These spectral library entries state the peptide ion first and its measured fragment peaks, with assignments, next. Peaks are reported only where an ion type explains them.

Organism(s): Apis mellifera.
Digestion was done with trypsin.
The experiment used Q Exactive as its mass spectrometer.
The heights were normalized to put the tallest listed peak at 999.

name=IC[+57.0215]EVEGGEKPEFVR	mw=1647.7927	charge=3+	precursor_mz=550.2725
m/z, abundance, label
120.081, 161, imm(F)
133.043, 76, imm(C(cam))
175.119, 387, y1
262.086, 145, C[+57.0215]E-CO internal
274.123, 96, b2
290.080, 280, C[+57.0215]E internal
389.147, 130, C[+57.0215]EV internal
421.256, 108, y3
532.289, 144, y4-H2O
647.351, 999, y5
775.449, 250, y6
961.507, 164, y8
1018.529, 842, y9
1129.558, 201, y10-H2O
1147.573, 789, y10
1246.645, 297, y11
1357.673, 142, y12-H2O
1375.675, 125, y12
1535.705, 236, y13
Match confidence: near certain

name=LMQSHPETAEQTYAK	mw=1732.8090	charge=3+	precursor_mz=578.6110
m/z, abundance, label
110.072, 299, imm(H)
129.102, 289, y1-H2O
130.087, 139, y1-NH3
136.076, 290, imm(Y)
147.113, 198, y1
197.104, 76, SH-CO internal
199.109, 68, PE-CO internal
217.137, 405, a2
218.151, 134, y2
225.098, 158, SH internal
227.103, 77, PE internal
335.146, 110, QSH-H2O internal
353.156, 78, QSH internal
381.214, 101, y3
482.260, 78, y4
484.199, 66, MQSH internal
569.285, 102, y10 2+
628.797, 66, y11-H2O 2+
656.288, 85, PETAEQ internal
739.356, 153, y6
911.449, 197, y8
1137.544, 999, y10
1471.665, 214, y13-H2O
1620.724, 164, y14
Match confidence: near certain

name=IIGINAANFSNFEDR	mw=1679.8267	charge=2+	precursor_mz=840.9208
m/z, abundance, label
143.118, 97, IG-CO internal
171.112, 67, IG internal
175.119, 203, y1
186.088, 58, NA internal
199.180, 493, a2
227.175, 251, b2
257.125, 47, NAA internal
284.196, 466, b3
285.155, 70, GIN internal
290.145, 107, y2
356.192, 103, GINA internal
680.296, 97, y5
767.332, 287, y6
914.399, 256, y7
1011.417, 74, y8-NH3
1028.445, 530, y8
1099.480, 665, y9
1170.516, 413, y10
1284.559, 999, y11
1437.629, 148, y13-NH3
1454.656, 632, y13
Match confidence: near certain

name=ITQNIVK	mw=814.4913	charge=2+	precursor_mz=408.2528
m/z, abundance, label
129.102, 161, y1-H2O
130.087, 121, y1-NH3
147.113, 190, y1
187.144, 218, a2
200.139, 109, NI-CO internal
215.138, 71, b2
228.134, 93, NI internal
230.113, 315, TQ internal
243.109, 147, QN internal
246.181, 157, y2
327.202, 51, NIV internal
344.156, 412, TQN internal
356.192, 147, QNI internal
359.265, 76, y3
429.245, 161, a4
439.227, 56, b4-H2O
440.214, 55, b4-NH3
456.282, 54, y4-NH3
457.240, 287, b4
473.307, 225, y4
584.340, 206, y5-NH3
601.365, 246, y5
702.414, 999, y6
Match confidence: near certain

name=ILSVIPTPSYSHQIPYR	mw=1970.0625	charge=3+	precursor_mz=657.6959
m/z, abundance, label
110.071, 69, imm(H)
159.113, 74, SV-CO internal
171.113, 96, PT-CO internal
173.129, 58, LS-CO internal
175.119, 128, y1
187.108, 102, SV internal
199.108, 79, PT internal
199.180, 205, a2
201.123, 52, LS internal
211.144, 65, IP internal
227.175, 142, b2
282.181, 84, LSV-H2O internal
296.197, 109, b3-H2O
300.191, 53, LSV internal
435.234, 153, y3
442.228, 65, y7-NH3 2+
548.316, 59, y4
676.379, 64, y5
900.474, 190, y7
1150.557, 77, y9
1247.623, 999, y10
1445.713, 211, y12
Match confidence: near certain